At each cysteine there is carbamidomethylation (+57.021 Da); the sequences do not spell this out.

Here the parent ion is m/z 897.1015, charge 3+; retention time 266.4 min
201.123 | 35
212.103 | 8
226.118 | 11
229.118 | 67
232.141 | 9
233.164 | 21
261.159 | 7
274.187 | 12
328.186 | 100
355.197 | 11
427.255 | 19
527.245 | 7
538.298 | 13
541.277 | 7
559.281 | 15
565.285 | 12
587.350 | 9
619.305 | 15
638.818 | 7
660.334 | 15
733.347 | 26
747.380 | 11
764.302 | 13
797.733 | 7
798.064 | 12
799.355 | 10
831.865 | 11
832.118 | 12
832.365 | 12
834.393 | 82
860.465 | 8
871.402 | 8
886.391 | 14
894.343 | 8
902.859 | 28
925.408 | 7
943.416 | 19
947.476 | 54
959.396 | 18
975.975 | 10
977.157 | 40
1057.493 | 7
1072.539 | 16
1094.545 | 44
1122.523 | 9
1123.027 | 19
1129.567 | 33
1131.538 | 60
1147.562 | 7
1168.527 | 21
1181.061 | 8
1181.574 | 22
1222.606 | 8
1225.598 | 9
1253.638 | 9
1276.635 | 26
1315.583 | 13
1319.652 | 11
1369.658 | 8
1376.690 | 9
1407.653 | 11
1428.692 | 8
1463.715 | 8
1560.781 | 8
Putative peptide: DLVVPEKWEESGPQFITNSEEVR isolated at M+1
Match confidence: high
Matched intensity: 57% | Taxon: Homo sapiens | Order not shown by the fragments: D1-L2, P5-E10, S19-E21, V22-R23
Ions assigned: 201.12 (a2) | 226.12 (PQ internal) | 229.12 (b2) | 233.16 (FI-28 internal) | 261.16 (FI internal) | 274.19 (y2) | 328.19 (b3) | 355.20 (PEK internal) | 427.26 (b4) | 541.28 (PEKW internal) | 619.31 (y5) | 660.33 (y11^2+) | 733.35 (y6) | 834.39 (y7) | 947.48 (y8) | 1094.55 (y9) | 1122.52 (y19-18^2+) | 1123.03 (y19-17^2+) | 1131.54 (y19^2+) | 1181.06 (y20^2+) | 1222.61 (y10) | 1225.60 (b10) | 1319.65 (y11) | 1369.66 (b12) | 1376.69 (y12) | 1463.72 (y13)

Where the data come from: The sample is from Homo sapiens. Conditions of this sample: material: cell lysate tryptic digest; method: 1D RP UHPLC-MS/MS, 480 min gradient. The protease used was trypsin. Ion dissociation was performed by HCD.